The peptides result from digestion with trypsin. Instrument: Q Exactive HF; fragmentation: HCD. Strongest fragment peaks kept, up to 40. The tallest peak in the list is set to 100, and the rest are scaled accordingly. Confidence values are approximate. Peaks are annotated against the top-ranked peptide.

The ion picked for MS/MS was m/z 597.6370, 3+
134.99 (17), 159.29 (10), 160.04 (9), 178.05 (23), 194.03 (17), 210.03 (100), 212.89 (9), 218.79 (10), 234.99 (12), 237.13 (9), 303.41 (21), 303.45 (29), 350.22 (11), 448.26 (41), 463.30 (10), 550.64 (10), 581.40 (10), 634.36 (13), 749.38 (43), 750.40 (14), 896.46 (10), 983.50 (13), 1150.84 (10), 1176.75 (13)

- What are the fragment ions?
  448.26 is y4, 634.36 is y6, 749.38 is y7, 896.46 is y8, 237.13 is b2, 350.22 is b3, 463.30 is b4

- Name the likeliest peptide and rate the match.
  VHLLDTESFDSVFGPK
Reliability: 99%
Other possibilities: none in contention